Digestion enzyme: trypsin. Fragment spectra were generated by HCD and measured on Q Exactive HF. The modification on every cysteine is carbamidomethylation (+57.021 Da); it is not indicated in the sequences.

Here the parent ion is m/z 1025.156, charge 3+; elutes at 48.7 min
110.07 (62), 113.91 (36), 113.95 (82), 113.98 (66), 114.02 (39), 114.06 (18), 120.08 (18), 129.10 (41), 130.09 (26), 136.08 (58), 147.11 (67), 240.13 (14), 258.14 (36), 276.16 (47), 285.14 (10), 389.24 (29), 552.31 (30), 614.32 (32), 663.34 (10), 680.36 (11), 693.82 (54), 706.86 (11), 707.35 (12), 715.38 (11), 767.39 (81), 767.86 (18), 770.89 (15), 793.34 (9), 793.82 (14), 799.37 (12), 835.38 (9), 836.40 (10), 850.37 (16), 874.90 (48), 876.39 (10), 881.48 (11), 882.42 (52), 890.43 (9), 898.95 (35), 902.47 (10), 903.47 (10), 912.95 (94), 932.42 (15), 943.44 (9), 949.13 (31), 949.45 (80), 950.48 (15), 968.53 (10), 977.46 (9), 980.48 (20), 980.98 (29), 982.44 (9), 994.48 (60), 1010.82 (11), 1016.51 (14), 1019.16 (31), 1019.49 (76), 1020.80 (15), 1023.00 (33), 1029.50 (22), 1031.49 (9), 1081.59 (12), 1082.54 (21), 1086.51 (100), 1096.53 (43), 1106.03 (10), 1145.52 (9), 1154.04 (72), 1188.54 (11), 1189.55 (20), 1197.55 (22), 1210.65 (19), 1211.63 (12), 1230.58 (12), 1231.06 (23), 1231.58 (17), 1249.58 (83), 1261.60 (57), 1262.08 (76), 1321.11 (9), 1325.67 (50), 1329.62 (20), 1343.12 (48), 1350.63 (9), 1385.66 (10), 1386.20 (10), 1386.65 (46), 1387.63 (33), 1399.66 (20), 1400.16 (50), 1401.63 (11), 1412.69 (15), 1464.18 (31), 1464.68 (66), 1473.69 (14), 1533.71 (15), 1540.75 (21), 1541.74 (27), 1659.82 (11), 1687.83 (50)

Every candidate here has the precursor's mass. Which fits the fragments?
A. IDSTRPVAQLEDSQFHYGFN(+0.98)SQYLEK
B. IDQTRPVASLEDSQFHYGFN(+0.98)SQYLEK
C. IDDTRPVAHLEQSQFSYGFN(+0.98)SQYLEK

Which one? B, IDQTRPVASLEDSQFHYGFN(+0.98)SQYLEK.

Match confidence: confident
Ion assignments: 110.07 H immonium; 120.08 F immonium; 129.10 y1-H2O; 130.09 y1-NH3; 136.08 Y immonium; 147.11 y1; 258.14 y2-H2O; 276.16 y2; 285.14 int FH; 389.24 y3; 552.31 y4; 614.32 b5; 663.34 b12²⁺; 680.36 y5; 693.82 y11²⁺; 706.86 b13²⁺; 767.39 y6; 770.89 b14²⁺; 874.90 y14²⁺; 881.48 b8; 882.42 y7; 912.95 b16²⁺; 932.42 y15²⁺; 968.53 b9; 994.48 b17²⁺; 1019.16 parent-H2O³⁺; 1019.49 parent-NH3³⁺; 1023.00 b18²⁺; 1029.50 y8; 1081.59 b10; 1086.51 y9; 1096.53 b19²⁺; 1145.52 b20-NH3²⁺; 1154.04 b20²⁺; 1188.54 b21-H2O²⁺; 1197.55 b21²⁺; 1210.65 b11; 1230.58 y21²⁺; 1231.58 y10-H2O; 1249.58 y10; 1261.60 b22²⁺; 1325.67 b12; 1343.12 b23²⁺; 1350.63 y23-NH3²⁺; 1386.65 y11; 1399.66 b24²⁺; 1400.16 b24²⁺ 13C; 1412.69 b13; 1464.18 b25²⁺; 1464.68 b25²⁺ 13C; 1533.71 y12; 1540.75 b14; 1541.74 b14 13C; 1687.83 b15